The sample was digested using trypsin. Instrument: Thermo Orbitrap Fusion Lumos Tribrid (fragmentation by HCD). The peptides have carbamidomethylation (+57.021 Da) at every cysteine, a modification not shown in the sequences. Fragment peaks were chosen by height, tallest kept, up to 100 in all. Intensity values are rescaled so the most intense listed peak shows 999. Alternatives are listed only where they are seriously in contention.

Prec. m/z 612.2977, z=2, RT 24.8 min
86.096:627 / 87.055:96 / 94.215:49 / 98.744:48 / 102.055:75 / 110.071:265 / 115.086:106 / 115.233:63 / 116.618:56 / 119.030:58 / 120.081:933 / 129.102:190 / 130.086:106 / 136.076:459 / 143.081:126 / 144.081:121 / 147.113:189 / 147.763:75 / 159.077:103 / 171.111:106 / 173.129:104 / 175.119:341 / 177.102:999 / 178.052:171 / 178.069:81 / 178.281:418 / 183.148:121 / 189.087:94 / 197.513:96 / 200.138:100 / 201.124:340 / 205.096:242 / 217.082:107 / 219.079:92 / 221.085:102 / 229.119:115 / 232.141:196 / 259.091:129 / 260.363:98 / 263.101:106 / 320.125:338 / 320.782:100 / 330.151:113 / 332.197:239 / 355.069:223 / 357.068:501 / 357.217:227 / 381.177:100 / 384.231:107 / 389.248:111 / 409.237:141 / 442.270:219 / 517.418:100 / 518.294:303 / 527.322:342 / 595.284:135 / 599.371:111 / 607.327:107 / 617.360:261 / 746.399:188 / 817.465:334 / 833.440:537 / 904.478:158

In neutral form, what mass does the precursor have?
The m/z less the proton mass (1.00728), all multiplied by 2, is 1222.581 Da.

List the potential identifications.
GFDASEVELTR, 99%

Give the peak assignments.
imm. L/I 86.10, imm. E 102.06, imm. F 120.08, y1 175.12, a2 177.10, b2 205.10, b3 320.13, y3 389.25, y4 518.29, y5 617.36, y6 746.40, y7 833.44, y8 904.48

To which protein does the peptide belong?
CCN family member 1 (CCN1, O00622), residues 184 to 194.

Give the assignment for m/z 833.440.
The annotation at m/z 833.440 is y7, which stands for the last 7 residues (SEVELTR), charge 1+.

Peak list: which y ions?
y1, y3, y4, y5, y6, y7 and y8.

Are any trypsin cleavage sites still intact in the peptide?
No missed cleavages.